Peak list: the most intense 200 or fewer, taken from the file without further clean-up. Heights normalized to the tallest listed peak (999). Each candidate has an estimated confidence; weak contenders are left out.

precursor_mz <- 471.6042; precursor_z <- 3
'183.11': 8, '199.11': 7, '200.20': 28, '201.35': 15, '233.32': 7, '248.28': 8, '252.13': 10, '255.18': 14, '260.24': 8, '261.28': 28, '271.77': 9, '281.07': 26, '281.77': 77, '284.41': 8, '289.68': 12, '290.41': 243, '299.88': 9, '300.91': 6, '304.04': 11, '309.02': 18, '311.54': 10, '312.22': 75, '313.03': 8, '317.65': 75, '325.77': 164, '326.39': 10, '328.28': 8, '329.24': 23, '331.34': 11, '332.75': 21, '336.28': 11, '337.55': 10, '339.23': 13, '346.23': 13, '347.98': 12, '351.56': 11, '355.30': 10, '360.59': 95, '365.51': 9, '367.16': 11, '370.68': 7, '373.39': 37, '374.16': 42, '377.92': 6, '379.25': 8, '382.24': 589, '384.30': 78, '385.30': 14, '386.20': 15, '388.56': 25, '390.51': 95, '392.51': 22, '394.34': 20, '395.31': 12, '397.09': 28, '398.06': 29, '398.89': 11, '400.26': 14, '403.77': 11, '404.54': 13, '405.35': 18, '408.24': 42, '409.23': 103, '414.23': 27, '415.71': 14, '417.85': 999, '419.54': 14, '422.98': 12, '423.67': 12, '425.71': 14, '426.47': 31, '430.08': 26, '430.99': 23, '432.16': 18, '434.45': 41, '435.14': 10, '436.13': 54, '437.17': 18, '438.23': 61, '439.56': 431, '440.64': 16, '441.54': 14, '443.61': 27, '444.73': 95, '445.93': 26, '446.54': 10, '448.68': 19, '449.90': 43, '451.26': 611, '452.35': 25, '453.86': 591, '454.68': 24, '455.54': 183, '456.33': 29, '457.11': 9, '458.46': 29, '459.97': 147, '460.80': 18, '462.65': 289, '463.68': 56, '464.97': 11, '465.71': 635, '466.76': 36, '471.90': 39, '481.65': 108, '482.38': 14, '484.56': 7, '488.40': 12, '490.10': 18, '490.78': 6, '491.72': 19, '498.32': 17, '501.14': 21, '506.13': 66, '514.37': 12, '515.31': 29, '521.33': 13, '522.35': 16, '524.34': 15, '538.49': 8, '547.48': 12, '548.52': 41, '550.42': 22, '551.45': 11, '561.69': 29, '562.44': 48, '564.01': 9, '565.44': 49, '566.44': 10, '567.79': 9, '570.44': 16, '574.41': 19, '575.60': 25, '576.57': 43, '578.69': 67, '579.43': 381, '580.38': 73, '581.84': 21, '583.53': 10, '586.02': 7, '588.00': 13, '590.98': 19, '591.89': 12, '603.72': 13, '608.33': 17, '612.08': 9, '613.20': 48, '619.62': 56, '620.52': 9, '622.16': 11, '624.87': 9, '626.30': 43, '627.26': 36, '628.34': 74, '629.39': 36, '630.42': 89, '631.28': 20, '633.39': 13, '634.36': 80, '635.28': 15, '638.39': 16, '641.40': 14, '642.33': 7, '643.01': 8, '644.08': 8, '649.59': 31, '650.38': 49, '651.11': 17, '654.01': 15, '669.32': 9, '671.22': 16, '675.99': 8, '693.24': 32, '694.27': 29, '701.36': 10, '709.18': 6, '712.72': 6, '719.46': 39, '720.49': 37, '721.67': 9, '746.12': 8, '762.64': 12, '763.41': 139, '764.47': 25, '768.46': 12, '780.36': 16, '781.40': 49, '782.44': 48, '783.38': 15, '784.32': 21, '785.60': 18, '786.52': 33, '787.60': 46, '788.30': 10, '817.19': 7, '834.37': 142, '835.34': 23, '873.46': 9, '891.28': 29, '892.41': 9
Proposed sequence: [TMTpro]-NSQEAQK[TMTpro], probable, 95%
Monoisotopic mass: 1411.7916 Da | Precursor error: -0.6 ppm | Matched intensity: 43% | Cleavages seen: 4 of 6 | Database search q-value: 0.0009 | From protein: Glomulin (GLMN, Q92990) | Residues: 526-532 | Precursor neutral mass: 1411.791 Da
Annotation:
y2²⁺: 290.41
y3²⁺: 325.77
b4²⁺: 382.24
y4²⁺: 390.51
b5²⁺: 417.85
y1: 451.26
y1+i: 452.35
p-H2O³⁺: 465.71
b6²⁺: 481.65
y2: 579.43
y2+i: 580.38
b3: 634.36
b3+i: 635.28
y3: 650.38
b4: 763.41
b4+i: 764.47
b5: 834.37
b5+i: 835.34

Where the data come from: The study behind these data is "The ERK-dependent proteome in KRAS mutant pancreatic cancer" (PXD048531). Sample from Homo sapiens. Proteins were cut into peptides with trypsin. Acquisition: CID on Orbitrap Fusion Lumos. Low-resolution MS/MS; allow 0.5 m/z on fragment masses.